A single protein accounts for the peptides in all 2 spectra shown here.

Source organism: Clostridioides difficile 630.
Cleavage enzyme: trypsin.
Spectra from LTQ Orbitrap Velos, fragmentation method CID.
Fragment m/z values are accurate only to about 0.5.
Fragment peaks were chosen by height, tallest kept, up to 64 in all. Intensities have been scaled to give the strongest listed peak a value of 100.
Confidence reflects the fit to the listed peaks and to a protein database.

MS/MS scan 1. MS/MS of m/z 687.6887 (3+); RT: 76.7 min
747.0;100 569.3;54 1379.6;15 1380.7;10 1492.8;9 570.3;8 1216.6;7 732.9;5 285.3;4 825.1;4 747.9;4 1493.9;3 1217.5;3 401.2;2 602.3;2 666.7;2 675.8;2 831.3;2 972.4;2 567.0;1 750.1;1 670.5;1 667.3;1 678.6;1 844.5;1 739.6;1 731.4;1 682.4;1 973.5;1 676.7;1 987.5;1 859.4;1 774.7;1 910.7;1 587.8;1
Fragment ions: 285.3 y_5 2+, 401.2 y_3, 569.3 y_5, 570.3 y_5 isotope, 602.3 b_5, 747.0 b_12 2+, 1216.6 b_10, 1217.5 b_10 isotope, 1379.6 b_11, 1380.7 b_11 isotope, 1492.8 b_12, 1493.9 b_12 isotope
Likeliest peptide: IVELFEQIDEYIPAPER
Certainty: almost certain, 99%
Competing matches: none found

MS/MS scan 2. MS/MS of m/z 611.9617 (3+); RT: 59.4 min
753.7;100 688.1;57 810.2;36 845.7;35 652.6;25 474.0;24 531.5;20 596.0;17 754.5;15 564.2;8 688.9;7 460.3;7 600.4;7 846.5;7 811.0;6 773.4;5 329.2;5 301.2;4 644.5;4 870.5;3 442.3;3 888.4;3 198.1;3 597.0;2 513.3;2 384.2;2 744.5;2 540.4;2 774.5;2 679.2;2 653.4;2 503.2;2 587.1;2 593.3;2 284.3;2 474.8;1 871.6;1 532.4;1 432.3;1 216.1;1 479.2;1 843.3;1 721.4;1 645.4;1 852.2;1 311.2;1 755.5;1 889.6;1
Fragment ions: 198.1 b_3-H2O, 329.2 b_4, 442.3 b_5-H2O, 460.3 b_5, 474.0 y_8 2+, 513.3 b_6-H2O, 531.5 y_9 2+, 596.0 y_10 2+, 644.5 b_7, 645.4 b_7 isotope, 652.6 y_11 2+, 688.1 y_12 2+, 744.5 y_13-H2O 2+, 753.7 y_13 2+, 773.4 b_8, 774.5 b_8 isotope, 810.2 y_14 2+, 845.7 y_15 2+, 870.5 b_9-H2O, 871.6 b_9-H2O isotope, 888.4 b_9, 889.6 b_9 isotope
Likeliest peptide: GSALMALEDPKSEWGDK
Certainty: almost certain, 99%
Competing matches: none found

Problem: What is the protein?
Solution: Elongation factor Tu (tuf1, Q18CE4).

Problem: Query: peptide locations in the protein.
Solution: GSALMALEDPKSEWGDK (174-190), IVELFEQIDEYIPAPER (191-207).

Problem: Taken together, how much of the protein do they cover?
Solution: They cover 34 of 397 residues (9%).